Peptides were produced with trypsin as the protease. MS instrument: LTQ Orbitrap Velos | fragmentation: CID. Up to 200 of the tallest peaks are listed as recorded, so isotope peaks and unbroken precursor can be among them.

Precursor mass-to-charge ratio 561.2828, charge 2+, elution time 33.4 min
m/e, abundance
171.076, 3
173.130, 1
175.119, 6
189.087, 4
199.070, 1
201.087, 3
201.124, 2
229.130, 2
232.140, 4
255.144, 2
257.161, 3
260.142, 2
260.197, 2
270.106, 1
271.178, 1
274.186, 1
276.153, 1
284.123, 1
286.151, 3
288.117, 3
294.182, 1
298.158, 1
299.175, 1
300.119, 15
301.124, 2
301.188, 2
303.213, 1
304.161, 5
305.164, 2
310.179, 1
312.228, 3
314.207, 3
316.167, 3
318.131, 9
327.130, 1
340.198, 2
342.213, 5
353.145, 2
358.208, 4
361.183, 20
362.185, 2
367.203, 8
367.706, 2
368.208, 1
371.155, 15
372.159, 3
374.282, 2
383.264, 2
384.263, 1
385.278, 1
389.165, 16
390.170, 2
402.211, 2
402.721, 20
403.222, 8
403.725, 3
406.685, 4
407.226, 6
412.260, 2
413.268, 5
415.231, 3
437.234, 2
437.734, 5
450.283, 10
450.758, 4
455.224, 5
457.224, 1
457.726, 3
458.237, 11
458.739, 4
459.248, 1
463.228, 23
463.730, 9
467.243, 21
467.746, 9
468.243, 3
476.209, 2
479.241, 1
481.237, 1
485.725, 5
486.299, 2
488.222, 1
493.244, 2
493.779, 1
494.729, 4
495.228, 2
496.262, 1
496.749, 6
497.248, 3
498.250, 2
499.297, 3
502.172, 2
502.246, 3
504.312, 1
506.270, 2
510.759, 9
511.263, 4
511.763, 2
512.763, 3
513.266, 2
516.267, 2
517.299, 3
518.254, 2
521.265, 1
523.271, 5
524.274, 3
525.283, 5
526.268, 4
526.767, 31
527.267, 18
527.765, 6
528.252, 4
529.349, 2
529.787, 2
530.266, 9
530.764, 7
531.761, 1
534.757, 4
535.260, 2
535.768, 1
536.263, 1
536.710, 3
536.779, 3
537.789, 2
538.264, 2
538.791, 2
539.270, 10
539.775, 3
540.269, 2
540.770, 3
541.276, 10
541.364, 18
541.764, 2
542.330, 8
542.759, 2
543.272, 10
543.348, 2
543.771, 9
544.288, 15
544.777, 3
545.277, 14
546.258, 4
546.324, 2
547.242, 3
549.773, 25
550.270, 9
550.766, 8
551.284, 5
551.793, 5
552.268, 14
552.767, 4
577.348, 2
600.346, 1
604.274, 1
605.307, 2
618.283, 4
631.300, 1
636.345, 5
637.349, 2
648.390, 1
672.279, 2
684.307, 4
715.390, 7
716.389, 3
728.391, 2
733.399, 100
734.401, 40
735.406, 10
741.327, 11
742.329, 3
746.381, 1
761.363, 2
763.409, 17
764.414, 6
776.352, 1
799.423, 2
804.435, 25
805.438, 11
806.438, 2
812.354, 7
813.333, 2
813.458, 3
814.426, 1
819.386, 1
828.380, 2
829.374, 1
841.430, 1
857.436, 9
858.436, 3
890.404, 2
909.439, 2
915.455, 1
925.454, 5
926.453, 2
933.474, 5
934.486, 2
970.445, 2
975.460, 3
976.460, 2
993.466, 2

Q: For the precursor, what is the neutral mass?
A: It is 1120.551 Da, since (m/z − 1.00728) × 2 gives that value.

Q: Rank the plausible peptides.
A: TSEAPGERFK
Conf.: 99%

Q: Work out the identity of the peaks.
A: {"294.182": "y(2)", "450.283": "y(3)", "636.345": "y(5)", "733.399": "y(6)", "367.203": "y(6) 2+", "804.435": "y(7)", "402.721": "y(7) 2+", "933.474": "y(8)", "467.243": "y(8) 2+", "510.759": "y(9) 2+", "189.087": "b(2)", "318.131": "b(3)", "389.165": "b(4)", "672.279": "b(7)", "828.380": "b(8)", "975.460": "b(9)", "715.390": "y(6)-H2O", "458.237": "y(8)-H2O 2+", "502.246": "y(9)-NH3 2+", "171.076": "b(2)-H2O", "300.119": "b(3)-H2O", "371.155": "b(4)-H2O", "201.087": "int(EA)", "270.106": "int(SEA-H2O)", "284.123": "int(PGE)", "286.151": "int(ER)", "288.117": "int(SEA)", "301.124": "b(3)-H2O iso1", "367.706": "y(6) 2+ iso1", "368.208": "y(6) 2+ iso2", "372.159": "b(4)-H2O iso1", "390.170": "b(4) iso1", "403.222": "y(7) 2+ iso1", "403.725": "y(7) 2+ iso2", "458.739": "y(8)-H2O 2+ iso1", "467.746": "y(8) 2+ iso1", "468.243": "y(8) 2+ iso2", "511.263": "y(9) 2+ iso1", "511.763": "y(9) 2+ iso2", "637.349": "y(5) iso1", "716.389": "y(6)-H2O iso1", "734.401": "y(6) iso1", "735.406": "y(6) iso2", "805.438": "y(7) iso1", "806.438": "y(7) iso2", "976.460": "b(9) iso1"}

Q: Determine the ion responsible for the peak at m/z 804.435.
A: Assignment for m/z 804.435: y(7), i.e. the last 7 residues (APGERFK), charge 1+.